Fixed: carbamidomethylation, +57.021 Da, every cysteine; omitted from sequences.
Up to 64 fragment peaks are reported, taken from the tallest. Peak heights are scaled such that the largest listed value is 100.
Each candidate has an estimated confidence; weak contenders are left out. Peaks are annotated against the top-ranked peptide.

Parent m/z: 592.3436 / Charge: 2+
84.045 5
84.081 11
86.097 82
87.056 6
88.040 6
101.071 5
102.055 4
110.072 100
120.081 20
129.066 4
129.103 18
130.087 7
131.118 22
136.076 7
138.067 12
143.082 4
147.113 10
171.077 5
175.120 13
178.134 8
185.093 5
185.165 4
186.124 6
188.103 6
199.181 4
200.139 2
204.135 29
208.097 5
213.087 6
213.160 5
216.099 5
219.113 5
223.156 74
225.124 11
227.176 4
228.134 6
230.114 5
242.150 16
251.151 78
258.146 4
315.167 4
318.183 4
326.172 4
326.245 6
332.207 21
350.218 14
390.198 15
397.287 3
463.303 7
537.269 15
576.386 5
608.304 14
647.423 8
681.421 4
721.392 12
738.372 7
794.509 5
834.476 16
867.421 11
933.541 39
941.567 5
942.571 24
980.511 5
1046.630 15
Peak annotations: 147.113 (y1 +K); 204.135 (y2 +G); 390.198 (y4 +GE); 537.269 (y5 +F); 608.304 (y6 +A); 721.392 (y7 +L); 834.476 (y8 +L); 933.541 (y9 +V); 1046.630 (y10 +L); 251.151 (b2 +HL); 350.218 (b3 +V); 463.303 (b4 +L); 576.386 (b5 +L); 647.423 (b6 +A); 129.103 (y1-18); 130.087 (y1-17); 186.124 (y2-18); 315.167 (y3-18); 332.207 (b3-18); 223.156 (a2); 185.165 (int(LV-28)); 199.181 (int(LL-28)); 213.160 (int(LV)); 219.113 (int(AF)); 227.176 (int(LL)); 326.245 (int(LVL)); 84.045 (Imm-E-18); 84.081 (Imm-K-17); 86.097 (Imm-L/I); 102.055 (Imm-E); 110.072 (Imm-H); 120.081 (Imm-F)
Interpretation: HLVLLAFGEGK (confidence 99%)
Elemental formula: C56H90N14O14; Error: -2.9 ppm; Bonds covered: 9 of 10; From protein: Glucosamine-6-phosphate deaminase (nagB, A0ACD4B915); Neutral mass: 1182.673 Da

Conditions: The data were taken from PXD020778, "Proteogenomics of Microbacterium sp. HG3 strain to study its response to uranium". Sample species: Microbacterium sp. Peptides were produced with trypsin as the protease. The instrument in this experiment was Q Exactive HF.